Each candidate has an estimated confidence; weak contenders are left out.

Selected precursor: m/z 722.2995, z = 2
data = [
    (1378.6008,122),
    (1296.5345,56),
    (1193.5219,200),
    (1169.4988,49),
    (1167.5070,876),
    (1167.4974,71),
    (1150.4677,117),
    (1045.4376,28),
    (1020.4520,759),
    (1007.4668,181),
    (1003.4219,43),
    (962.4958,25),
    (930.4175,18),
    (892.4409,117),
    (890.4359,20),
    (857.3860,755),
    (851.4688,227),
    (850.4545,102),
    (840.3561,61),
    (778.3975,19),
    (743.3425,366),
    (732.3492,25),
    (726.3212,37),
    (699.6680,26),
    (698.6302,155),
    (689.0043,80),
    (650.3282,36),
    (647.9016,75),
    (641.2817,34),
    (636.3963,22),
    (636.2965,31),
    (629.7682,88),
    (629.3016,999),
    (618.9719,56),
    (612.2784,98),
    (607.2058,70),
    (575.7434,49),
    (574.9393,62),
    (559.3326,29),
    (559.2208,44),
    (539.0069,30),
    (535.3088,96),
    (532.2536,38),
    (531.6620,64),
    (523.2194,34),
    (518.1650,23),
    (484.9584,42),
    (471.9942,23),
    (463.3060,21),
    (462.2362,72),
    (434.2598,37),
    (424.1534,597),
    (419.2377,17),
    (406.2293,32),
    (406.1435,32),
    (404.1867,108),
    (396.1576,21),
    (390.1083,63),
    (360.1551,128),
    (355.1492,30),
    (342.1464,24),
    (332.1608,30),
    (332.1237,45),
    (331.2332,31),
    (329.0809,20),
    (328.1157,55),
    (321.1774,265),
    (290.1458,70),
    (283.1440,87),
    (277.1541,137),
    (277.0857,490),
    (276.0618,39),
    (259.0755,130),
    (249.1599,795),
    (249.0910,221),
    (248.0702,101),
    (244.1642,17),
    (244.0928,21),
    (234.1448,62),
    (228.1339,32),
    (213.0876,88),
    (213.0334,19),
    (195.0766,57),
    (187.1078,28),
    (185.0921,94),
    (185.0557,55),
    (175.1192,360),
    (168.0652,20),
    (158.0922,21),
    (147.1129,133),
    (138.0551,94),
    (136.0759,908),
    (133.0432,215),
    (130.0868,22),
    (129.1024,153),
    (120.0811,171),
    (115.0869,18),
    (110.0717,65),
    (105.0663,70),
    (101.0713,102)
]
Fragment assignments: 175.1192 [y1+], 290.1458 [y2+], 404.1867 [y3+], 532.2536 [y4+], 629.3016 [y5+], 743.3425 [y6+], 857.3860 [y7+], 1020.4520 [y8+], 1167.5070 [y9+], 277.0857 [b2+], 424.1534 [b3+], 158.0922 [y1-NH3+], 612.2784 [y5-NH3+], 726.3212 [y6-NH3+], 840.3561 [y7-NH3+], 1003.4219 [y8-NH3+], 575.7434 [y9-NH3++], 213.0876 [b2-CH4SO+], 259.0755 [b2-H2O+], 360.1551 [b3-CH4SO+], 406.1435 [b3-H2O+], 523.2194 [b4-CH4SO+], 249.0910 [a2+], 396.1576 [a3+], 101.0713 [Imm-Q], 120.0811 [Imm-F], 136.0759 [Imm-Y]
First choice: M(ox)EFYNNPQNDR
Assignment confidence: very strong, 99%
Modified residues: oxidation on M1
Molecular formula: C60H86N18O22S
Calculated mass: 1442.5885 Da
Mass error: -2.8 ppm
Explained intensity: 58%
Bond coverage: 9 of 10
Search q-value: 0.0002
Protein match: Vesicle-associated membrane protein, putative (Tb05.6E7.260, Q57UB0)
Position in protein: 113-123
Measured neutral mass: 1442.584 Da
Order not shown by the fragments: M1-E2

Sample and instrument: The sample under study is from Trypanosoma brucei. Sample details: material: cells; time: bloodstream form. Proteins were digested with trypsin. The experiment used Q Exactive as its mass spectrometer. Charge deconvolution was applied to those fragments whose charge was readable.